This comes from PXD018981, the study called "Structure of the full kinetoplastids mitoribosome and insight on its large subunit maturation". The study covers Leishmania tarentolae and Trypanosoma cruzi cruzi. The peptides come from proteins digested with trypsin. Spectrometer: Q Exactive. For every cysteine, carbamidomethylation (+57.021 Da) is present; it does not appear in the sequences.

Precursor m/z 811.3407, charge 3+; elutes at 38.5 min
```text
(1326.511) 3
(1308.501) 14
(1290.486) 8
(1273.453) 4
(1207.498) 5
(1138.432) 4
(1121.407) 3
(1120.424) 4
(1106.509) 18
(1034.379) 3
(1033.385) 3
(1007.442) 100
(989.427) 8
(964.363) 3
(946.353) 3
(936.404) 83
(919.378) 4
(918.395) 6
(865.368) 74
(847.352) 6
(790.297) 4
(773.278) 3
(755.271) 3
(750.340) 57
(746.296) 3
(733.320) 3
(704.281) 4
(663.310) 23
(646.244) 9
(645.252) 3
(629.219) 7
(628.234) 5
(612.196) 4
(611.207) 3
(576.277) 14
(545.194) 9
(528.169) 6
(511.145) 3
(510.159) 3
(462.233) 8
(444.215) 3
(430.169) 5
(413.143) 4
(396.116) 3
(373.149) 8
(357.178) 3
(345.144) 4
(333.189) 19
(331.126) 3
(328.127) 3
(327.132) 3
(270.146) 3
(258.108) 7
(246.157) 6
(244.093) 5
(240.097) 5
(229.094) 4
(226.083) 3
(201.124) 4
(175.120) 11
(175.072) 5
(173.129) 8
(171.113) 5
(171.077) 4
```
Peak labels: y1 +R at 175.120 | y2 +A at 246.157 | y3 +S at 333.189 | y4 +E at 462.233 | y5 +N at 576.277 | y6 +S at 663.310 | y7 +S at 750.340 | y8 +D at 865.368 | y9 +A at 936.404 | y10 +A at 1007.442 | y11 +V at 1106.509 | b4 at 373.149 | b5 +G at 430.169 | b6 +D at 545.194 | b7 +T at 646.244 | b9 +GS at 790.297 | b11 +SS at 964.363 | b13 +SS at 1138.432 | b15 +ST at 1326.511 | y7-NH3 at 733.320 | y8-H2O at 847.352 | y9-H2O at 918.395 | y9-NH3 at 919.378 | y10-H2O at 989.427 | b5-NH3 at 413.143 | b6-NH3 at 528.169 | b7-H2O at 628.234 | b7-NH3 at 629.219 | b9-NH3 at 773.278 | b11-H2O at 946.353 | b12-H2O at 1033.385 | b12-NH3 at 1034.379 | b13-H2O at 1120.424 | b13-NH3 at 1121.407 | b15-H2O at 1308.501 | internal-VA at 171.113 | internal-TV-CO at 173.129 | internal-SS at 175.072 | internal-TV at 201.124 | internal-NE-H2O at 226.083 | internal-NN at 229.094 | internal-NE at 244.093 | internal-AAD at 258.108 | internal-SNE at 331.126 | internal-AADS at 345.144 | internal-VAAD at 357.178
Leading candidate: GSNNGDTGSSSSSSTVAADSSNESAR
How sure: 0.99
Next best: none in contention
Calculated monoisotopic mass: 2430.9967 Da
Precursor mass error: +1.5 ppm
Share of listed intensity explained: 90%
Protein: Mitochondrial RNA binding complex 1 subunit (LtaPh_3327400, A0A640KWS6)
Precursor neutral mass: 2431.000 Da
Residues the ladder does not order: G1-N4, G8-S9, S14-T15